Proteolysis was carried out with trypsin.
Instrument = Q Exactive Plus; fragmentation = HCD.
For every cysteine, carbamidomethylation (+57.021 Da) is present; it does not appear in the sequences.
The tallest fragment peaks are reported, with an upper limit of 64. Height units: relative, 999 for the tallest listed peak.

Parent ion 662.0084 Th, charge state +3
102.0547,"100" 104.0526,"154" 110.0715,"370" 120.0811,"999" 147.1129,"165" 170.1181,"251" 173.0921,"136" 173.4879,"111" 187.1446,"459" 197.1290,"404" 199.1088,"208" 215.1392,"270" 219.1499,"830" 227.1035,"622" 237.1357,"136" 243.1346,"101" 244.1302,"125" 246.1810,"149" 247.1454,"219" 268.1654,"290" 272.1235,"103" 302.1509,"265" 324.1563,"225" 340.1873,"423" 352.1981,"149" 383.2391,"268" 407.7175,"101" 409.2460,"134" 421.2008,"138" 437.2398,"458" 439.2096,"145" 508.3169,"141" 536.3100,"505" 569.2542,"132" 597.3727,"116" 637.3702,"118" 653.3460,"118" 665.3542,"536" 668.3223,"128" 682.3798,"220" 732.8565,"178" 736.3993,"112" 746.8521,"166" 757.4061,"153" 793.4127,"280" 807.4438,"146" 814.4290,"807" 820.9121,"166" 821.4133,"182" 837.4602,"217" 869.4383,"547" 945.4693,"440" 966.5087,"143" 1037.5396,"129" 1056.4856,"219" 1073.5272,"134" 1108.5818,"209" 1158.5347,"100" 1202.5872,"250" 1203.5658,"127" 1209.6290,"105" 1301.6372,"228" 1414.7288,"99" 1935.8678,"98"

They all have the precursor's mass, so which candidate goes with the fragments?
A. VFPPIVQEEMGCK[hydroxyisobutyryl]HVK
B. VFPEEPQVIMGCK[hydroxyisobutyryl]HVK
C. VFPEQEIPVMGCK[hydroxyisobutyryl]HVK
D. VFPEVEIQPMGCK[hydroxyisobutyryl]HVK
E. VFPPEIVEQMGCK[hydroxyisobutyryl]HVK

Choice E, VFPPEIVEQMGCK[hydroxyisobutyryl]HVK.

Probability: 90%
What each peak is: 147.11 y1+ +K, 246.18 y2+ +V, 383.24 y3+ +H, 597.37 y4+ +K[hydroxyisobutyryl], 757.41 y5+ +C, 814.43 y6+ +G, 407.72 y6++, 945.47 y7+ +M, 1073.53 y8+ +Q, 1301.64 y10+ +VE, 1414.73 y11+ +I, 820.91 y13++ +PE, 869.44 y14++ +P, 247.15 b2+ +VF, 219.15 a2+, 199.11 internal PE-CO, 215.14 internal EI-CO, 227.10 internal PE, 237.14 internal HV, 243.13 internal EI, 324.16 internal PPE, 340.19 internal PEI, 352.20 internal K[hydroxyisobutyryl]H, 437.24 internal PPEI, 536.31 internal PPEIV, 569.25 internal GCK[hydroxyisobutyryl]H, 665.35 internal PPEIVE, 102.05 E immonium, 104.05 M immonium, 110.07 H immonium, 120.08 F immonium, 821.41 y13++ iso1